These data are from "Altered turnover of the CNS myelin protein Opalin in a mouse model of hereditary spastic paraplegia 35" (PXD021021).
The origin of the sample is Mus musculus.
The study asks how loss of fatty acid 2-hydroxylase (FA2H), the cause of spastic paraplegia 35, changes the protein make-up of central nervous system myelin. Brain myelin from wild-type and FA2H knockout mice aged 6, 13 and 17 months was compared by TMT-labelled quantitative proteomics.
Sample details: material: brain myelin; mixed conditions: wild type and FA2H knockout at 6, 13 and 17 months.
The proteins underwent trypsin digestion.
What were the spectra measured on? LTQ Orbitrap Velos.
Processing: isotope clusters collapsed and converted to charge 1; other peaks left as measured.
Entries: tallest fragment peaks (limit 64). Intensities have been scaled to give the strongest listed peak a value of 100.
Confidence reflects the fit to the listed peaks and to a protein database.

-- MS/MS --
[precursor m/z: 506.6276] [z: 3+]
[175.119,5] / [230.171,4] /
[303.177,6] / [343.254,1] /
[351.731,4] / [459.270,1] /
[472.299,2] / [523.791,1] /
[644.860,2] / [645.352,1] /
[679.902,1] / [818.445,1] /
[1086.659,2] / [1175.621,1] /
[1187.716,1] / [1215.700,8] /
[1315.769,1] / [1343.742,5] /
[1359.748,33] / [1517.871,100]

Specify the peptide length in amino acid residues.
Residues: 8.

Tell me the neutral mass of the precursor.
1516.861 Da, from (m/z − 1.00728) × 3.

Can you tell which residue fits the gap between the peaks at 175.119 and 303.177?
Delta = 128.058; match: glutamine (Q) (residue mass 128.059).

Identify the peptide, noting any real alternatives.
(+229.16)-IEEQK(+229.16)EQR - very high

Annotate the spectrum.
175.12 is y1; 303.18 is y2; 459.27 is y5++; 523.79 is y6++; 1175.62 is y7; 343.25 is b1; 472.30 is b2; 1086.66 is b5; 1215.70 is b6; 1343.74 is b7; 1315.77 is a7; 1517.87 is parent; 230.17 is cleaved tag

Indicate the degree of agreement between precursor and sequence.
Theoretical m/z 506.6278; mass error -0.3 ppm.